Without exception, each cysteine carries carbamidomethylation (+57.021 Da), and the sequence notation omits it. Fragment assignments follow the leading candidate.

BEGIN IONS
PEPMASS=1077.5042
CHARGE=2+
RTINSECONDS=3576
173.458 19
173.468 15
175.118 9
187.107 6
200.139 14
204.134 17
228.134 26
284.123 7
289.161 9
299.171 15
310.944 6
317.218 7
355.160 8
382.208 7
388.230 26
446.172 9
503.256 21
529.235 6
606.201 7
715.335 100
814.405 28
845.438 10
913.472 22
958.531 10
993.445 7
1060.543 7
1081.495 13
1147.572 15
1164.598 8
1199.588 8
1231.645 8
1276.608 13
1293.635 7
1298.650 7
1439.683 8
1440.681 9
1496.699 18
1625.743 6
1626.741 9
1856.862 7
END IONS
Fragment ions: {"175.118": "y1 +R", "289.161": "y3 +GG", "388.230": "y4 +V", "503.256": "y5 +D", "814.405": "y8 +VPD", "913.472": "y9 +V", "1060.543": "y10 +F", "1147.572": "y11 +S", "1276.608": "y12 +E", "1496.699": "y14 +GY", "1625.743": "y15 +E", "228.134": "b2 +NL", "299.171": "b3 +A", "382.208": "b4-H2O", "200.139": "a2", "1626.741": "y15 M+1"}
Putative peptide: NLATEEGYESFVVPDDVGGR, probability 99%
Modified residues: none; Precursor error: +1.2 ppm; Share of listed intensity explained: 45%; Bonds covered: 13 of 19; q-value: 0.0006

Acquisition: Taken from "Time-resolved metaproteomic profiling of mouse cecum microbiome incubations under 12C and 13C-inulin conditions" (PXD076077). The peptides result from digestion with trypsin. MS/MS on Orbitrap Fusion, fragmentation by HCD.